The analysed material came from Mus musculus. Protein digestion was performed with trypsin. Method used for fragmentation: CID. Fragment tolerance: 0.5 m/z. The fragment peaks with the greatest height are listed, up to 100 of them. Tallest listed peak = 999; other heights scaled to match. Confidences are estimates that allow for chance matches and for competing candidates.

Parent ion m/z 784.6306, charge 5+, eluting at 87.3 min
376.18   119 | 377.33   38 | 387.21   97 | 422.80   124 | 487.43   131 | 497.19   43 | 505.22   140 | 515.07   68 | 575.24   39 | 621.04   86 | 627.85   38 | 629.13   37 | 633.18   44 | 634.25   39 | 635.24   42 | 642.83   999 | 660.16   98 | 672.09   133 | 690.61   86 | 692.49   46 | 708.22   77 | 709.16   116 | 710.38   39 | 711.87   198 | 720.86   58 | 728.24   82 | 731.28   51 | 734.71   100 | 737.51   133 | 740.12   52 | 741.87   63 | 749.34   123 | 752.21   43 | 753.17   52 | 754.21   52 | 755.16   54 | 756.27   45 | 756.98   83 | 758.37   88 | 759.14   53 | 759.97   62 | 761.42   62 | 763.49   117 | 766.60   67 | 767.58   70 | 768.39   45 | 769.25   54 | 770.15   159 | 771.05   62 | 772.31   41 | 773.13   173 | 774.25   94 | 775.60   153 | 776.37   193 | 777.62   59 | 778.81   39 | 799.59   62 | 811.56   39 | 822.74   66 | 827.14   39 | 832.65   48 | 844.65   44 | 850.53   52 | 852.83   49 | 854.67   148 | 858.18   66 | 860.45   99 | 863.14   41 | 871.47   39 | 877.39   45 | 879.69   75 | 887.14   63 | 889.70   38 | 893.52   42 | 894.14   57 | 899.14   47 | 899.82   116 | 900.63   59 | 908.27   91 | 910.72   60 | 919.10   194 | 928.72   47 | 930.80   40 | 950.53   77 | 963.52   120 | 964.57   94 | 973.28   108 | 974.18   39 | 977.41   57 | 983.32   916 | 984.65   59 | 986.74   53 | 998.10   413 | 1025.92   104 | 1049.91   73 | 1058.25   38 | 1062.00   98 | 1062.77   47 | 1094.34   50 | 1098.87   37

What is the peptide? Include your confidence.
(+229.16)-NGSTAIAEPVASLQK(+229.16)PVPVFGC(+57.02)IYEAQQEK(+229.16)
Confidence: 99%

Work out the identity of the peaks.
y1	376.18
y1 isotope	377.33
y2	505.22
y3	633.18
b5	660.16
y4	761.42
b6	773.13
b6 isotope	774.25
b15++	963.52
b8	973.28
b8 isotope	974.18
y22+++	983.32
y23+++	1025.92
b17++	1062.00

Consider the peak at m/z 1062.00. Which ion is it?
Assignment for m/z 1062.00: b17++, i.e. the first 17 residues (NGSTAIAEPVASLQKPV), charge 2+.

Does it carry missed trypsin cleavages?
No site was missed.

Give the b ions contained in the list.
b5, b6, b8, b15 and b17.